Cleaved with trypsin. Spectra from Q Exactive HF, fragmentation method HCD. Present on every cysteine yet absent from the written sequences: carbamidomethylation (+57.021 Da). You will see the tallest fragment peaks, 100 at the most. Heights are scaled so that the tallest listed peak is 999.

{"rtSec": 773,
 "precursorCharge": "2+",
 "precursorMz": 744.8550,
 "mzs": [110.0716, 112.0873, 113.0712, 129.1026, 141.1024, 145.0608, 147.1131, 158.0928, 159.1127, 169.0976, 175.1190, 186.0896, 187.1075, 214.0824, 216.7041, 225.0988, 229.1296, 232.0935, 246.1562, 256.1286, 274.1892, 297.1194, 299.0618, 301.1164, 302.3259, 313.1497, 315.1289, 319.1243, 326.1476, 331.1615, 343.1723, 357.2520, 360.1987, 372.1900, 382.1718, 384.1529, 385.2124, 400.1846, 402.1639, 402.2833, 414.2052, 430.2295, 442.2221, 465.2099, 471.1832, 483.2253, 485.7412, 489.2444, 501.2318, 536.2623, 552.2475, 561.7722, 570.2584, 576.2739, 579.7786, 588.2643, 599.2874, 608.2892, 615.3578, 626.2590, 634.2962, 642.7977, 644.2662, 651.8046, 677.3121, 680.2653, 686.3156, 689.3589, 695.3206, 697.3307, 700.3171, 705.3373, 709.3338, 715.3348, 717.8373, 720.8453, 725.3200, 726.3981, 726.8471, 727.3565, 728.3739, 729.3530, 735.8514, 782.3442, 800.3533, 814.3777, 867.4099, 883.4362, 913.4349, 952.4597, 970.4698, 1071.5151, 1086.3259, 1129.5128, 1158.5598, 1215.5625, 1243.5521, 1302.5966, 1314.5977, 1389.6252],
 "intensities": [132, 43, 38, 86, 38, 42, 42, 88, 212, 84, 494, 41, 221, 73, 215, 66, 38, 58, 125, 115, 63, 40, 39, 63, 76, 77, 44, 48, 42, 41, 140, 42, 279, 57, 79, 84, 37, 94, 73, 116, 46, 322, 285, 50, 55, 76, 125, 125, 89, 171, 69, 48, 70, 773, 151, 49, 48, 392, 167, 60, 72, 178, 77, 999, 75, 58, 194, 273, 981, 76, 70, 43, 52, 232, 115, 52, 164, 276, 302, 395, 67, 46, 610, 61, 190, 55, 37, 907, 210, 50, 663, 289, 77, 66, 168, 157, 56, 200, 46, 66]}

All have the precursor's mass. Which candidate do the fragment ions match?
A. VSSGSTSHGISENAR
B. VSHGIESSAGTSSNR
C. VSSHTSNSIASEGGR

A: VSSGSTSHGISENAR.

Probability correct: 0.99
Peak identities:
Imm-H 110.0716
Imm-R-NH3 112.0873
SG internal 145.0608
y1-NH3+ 158.0928
a2+ 159.1127
b2-H2O+ 169.0976
y1+ 175.1190
b2+ 187.1075
SSG-H2O internal 214.0824
SH internal 225.0988
y2-NH3+ 229.1296
SSG internal 232.0935
y2+ 246.1562
b3-H2O+ 256.1286
ENA-H2O internal 297.1194
b4-H2O+ 313.1497
ENA internal 315.1289
SSGS internal 319.1243
TSH internal 326.1476
b4+ 331.1615
y3-NH3+ 343.1723
y3+ 360.1987
b5-H2O+ 400.1846
SENA internal 402.1639
y8++ 442.2221
y9++ 485.7412
y4+ 489.2444
b6-H2O+ 501.2318
y10++ 536.2623
y5+ 576.2739
y11++ 579.7786
b7-H2O+ 588.2643
y12-H2O++ 599.2874
y12++ 608.2892
y13-H2O++ 642.7977
y13++ 651.8046
y14-H2O++ 686.3156
y6+ 689.3589
y14++ 695.3206
b8-H2O+ 725.3200
y7-H2O+ 728.3739
y7-NH3+ 729.3530
prec-H2O++ 735.8514
b9-H2O+ 782.3442
b9+ 800.3533
y8+ 883.4362
b10+ 913.4349
y9-H2O+ 952.4597
y9+ 970.4698
y10+ 1071.5151
b12+ 1129.5128
y11+ 1158.5598
y12+ 1215.5625
b13+ 1243.5521
y13+ 1302.5966
b14+ 1314.5977
y14+ 1389.6252